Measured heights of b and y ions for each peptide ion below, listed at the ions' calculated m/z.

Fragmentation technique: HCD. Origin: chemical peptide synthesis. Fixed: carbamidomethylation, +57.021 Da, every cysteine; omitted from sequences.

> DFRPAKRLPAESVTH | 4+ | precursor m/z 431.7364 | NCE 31
[156.077,100] [y1]
[178.600,2] [y3^2]
[210.106,4] [b3^2]
[222.116,10] [y4^2]
[257.124,68] [y2]
[263.103,2] [b2]
[291.168,2] [b7^3]
[294.150,6] [b5^2]
[328.863,2] [b8^3]
[356.193,19] [y3]
[361.214,3] [b9^3]
[370.682,2] [y7^2]
[379.884,1] [y10^3]
[384.893,10] [b10^3]
[403.563,3] [y11^3]
[419.204,14] [b3]
[427.907,11] [b11^3]
[435.914,5] [y12^3]
[436.248,17] [b7^2]
[443.225,53] [y4]
[456.918,4] [b12^3]
[487.948,14] [y13^3]
[492.791,10] [b8^2]
[536.970,12] [y14^3]
[541.317,2] [b9^2]
[569.322,4] [y10^2]
[572.267,15] [y5]
[576.835,46] [b10^2]
[587.294,2] [b5]
[604.841,3] [y11^2]
[641.357,20] [b11^2]
[643.305,3] [y6]
[653.367,3] [y12^2]
[684.873,10] [b12^2]
[734.407,3] [b13^2]

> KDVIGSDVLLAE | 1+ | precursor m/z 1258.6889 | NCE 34
[148.060,1] [y1]
[219.098,4] [y2]
[244.129,28] [b2]
[332.182,3] [y3]
[343.198,34] [b3]
[445.266,2] [y4]
[456.282,46] [b4]
[513.303,18] [b5]
[600.335,24] [b6]
[715.362,93] [b7]
[803.415,1] [y8]
[814.430,94] [b8]
[927.515,100] [b9]
[1040.599,58] [b10]
[1111.636,28] [b11]

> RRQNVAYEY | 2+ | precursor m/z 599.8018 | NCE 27
[182.081,14] [y1]
[311.124,7] [y2]
[313.210,7] [b2]
[327.693,10] [b5^2]
[363.212,11] [b6^2]
[441.268,4] [b3]
[444.744,16] [b7^2]
[509.265,100] [b8^2]
[886.394,4] [y7]

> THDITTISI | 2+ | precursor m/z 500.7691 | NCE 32
[110.071,3] [immonium H]
[132.102,44] [y1]
[219.134,100] [y2]
[239.114,23] [b2]
[332.218,1] [y3]
[335.164,1] [b6^2]
[354.141,34] [b3]
[435.222,4] [b8^2]
[467.225,37] [b4]
[568.273,14] [b5]
[669.320,37] [b6]
[782.404,9] [b7]
[869.436,4] [b8]

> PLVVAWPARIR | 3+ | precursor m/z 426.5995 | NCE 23
[175.119,1] [y1]
[211.144,20] [b2]
[306.701,1] [y5^2]
[310.213,6] [b3]
[399.740,3] [y6^2]
[409.281,1] [b4]
[435.259,11] [y7^2]
[444.304,1] [y3]
[480.318,1] [b5]
[484.793,33] [y8^2]
[515.341,1] [y4]
[534.327,100] [y9^2]
[552.340,1] [b10^2]
[590.869,36] [y10^2]
[612.394,2] [y5]
[666.397,1] [b6]
[869.510,1] [y7]

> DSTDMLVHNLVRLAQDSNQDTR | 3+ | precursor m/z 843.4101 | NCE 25
[175.119,23] [y1]
[276.167,52] [y2]
[550.181,13] [b5]
[652.321,22] [y11^2]
[701.855,16] [y12^2]
[720.327,15] [y6]
[815.419,51] [y14^2]
[883.948,100] [y15^2]
[933.482,81] [y16^2]
[948.468,13] [b17^2]
[963.413,14] [y8]
[990.024,47] [y17^2]
[1055.545,25] [y18^2]
[1113.058,18] [y19^2]
[1127.032,50] [b20^2]
[1163.582,17] [y20^2]
[1207.098,33] [y21^2]

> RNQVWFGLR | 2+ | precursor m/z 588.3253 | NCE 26
[175.119,100] [y1]
[498.278,13] [b4]
[678.372,11] [y5]
[684.358,28] [b5]
[777.441,10] [y6]
[831.426,37] [b6]
[888.448,50] [b7]
[905.499,13] [y7]
[1001.532,87] [b8]
[1019.542,75] [y8]

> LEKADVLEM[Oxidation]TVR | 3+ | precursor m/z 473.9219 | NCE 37
[175.119,98] [y1]
[243.134,33] [b2]
[261.639,2] [y4^2]
[274.187,44] [y2]
[279.150,14] [b5^2]
[326.160,2] [y5^2]
[328.684,2] [b6^2]
[371.229,24] [b3]
[375.235,98] [y3]
[382.702,2] [y6^2]
[442.266,21] [b4]
[522.270,89] [y4]
[523.265,16] [b9^2]
[525.268,18] [y9^2]
[557.293,75] [b5]
[589.316,11] [y10^2]
[623.323,1] [b11^2]
[651.313,100] [y5]
[656.361,94] [b6]
[764.397,17] [y6]
[769.445,12] [b7]
[863.466,4] [y7]
[898.488,3] [b8]
[978.492,4] [y8]
[1049.530,6] [y9]

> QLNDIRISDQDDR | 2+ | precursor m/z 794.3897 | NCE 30
[175.119,46] [y1]
[290.146,91] [y2]
[533.231,42] [y4]
[559.283,100] [y9^2]
[730.360,7] [y12^2]
[735.290,8] [y6]
[1055.548,32] [b9]
[1298.634,49] [b11]
[1413.661,17] [b12]

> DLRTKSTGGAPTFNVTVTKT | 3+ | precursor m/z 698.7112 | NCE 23
[120.066,4] [y1]
[248.160,19] [y2]
[349.208,21] [y3]
[385.219,5] [b3]
[458.746,4] [b9^2]
[494.265,80] [b10^2]
[542.791,10] [b11^2]
[549.324,12] [y5]
[554.306,100] [y10^2]
[589.824,5] [y11^2]
[593.315,12] [b12^2]
[614.362,5] [b5]
[666.849,12] [b13^2]
[723.870,16] [b14^2]
[740.886,5] [y15^2]
[762.436,9] [y7]
[773.405,16] [b15^2]
[823.928,26] [b16^2]
[859.463,7] [b8]
[873.463,44] [b17^2]
[909.504,7] [y8]
[923.987,57] [b18^2]
[987.522,44] [b10]
[988.034,8] [b19^2]
[1010.552,10] [y9]
[1107.604,35] [y10]

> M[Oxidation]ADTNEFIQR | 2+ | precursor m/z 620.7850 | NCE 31
[175.119,27] [y1]
[219.080,54] [b2]
[303.178,40] [y2]
[334.107,24] [b3]
[403.711,1] [y6^2]
[416.262,34] [y3]
[435.154,8] [b4]
[549.197,2] [b5]
[563.330,55] [y4]
[678.240,5] [b6]
[692.373,36] [y5]
[806.416,51] [y6]
[825.308,3] [b7]
[907.463,83] [y7]
[938.392,1] [b8]
[1022.490,100] [y8]
[1093.527,32] [y9]

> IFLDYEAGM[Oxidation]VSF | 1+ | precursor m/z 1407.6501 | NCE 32
[253.118,9] [y2]
[261.160,100] [b2]
[352.187,12] [y3]
[489.271,62] [b4]
[499.222,9] [y4]
[627.281,18] [y6]
[652.334,29] [b5]
[781.377,29] [b6]
[852.414,31] [b7]
[909.435,62] [b8]
[919.387,9] [y8]
[1056.471,44] [b9]

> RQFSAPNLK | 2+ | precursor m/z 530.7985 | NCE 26
[147.113,49] [y1]
[260.197,32] [y2]
[285.167,1] [b2]
[344.182,9] [b6^2]
[374.240,3] [y3]
[401.204,10] [b7^2]
[432.235,3] [b3]
[457.746,14] [b8^2]
[471.293,29] [y4]
[519.267,7] [b4]
[542.330,4] [y5]
[590.305,88] [b5]
[629.362,1] [y6]
[687.357,4] [b6]
[776.430,3] [y7]
[801.400,100] [b7]
[904.489,6] [y8]
[914.484,56] [b8]

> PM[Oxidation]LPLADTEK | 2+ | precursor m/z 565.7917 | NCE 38
[147.113,49] [y1]
[245.095,100] [b2]
[276.155,4] [y2]
[358.180,21] [b3]
[377.203,23] [y3]
[387.206,8] [y7^2]
[492.230,14] [y4]
[563.267,19] [y5]
[676.351,14] [y6]
[773.404,66] [y7]
[886.488,21] [y8]